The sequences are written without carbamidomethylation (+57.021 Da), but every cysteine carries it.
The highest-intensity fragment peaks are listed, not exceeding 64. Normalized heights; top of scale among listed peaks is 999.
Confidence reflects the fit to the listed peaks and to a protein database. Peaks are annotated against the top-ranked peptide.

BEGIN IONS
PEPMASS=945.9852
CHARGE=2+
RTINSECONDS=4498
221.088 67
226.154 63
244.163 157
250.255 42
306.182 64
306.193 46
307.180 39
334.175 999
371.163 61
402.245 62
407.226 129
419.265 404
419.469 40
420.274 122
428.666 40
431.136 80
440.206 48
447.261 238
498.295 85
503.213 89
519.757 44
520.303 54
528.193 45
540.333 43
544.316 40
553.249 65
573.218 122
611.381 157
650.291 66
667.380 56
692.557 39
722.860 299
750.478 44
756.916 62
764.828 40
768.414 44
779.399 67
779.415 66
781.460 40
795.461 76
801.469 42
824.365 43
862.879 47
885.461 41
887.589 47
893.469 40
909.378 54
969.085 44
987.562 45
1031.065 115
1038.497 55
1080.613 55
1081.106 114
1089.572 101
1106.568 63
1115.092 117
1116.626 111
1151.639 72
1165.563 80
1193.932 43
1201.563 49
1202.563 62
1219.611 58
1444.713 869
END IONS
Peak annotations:
mz,ion
244.16,y2
407.23,y3
520.30,y4
667.38,y5
1089.57,y8
1444.71,y11
722.86,y11++
779.40,y12++
221.09,b2
334.18,b3
447.26,b4
544.32,b5
226.15,y2-H2O
306.18,a3
419.27,a4
503.21,internal PEEF
Likeliest peptide: YGLIPEEFFQFLYPK - almost certain
Formula: C96H131N17O23; Precursor mass error: -2.4 ppm; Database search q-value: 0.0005; Protein: ATP synthase peripheral stalk subunit b, mitochondrial (ATP5PB, P24539); Residues: 56-70; Species: Homo sapiens; Observed mass: 1889.956 Da

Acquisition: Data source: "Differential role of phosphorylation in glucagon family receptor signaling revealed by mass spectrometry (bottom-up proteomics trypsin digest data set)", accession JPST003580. In terms of species, the sample is from Homo sapiens. Digestion was done with trypsin.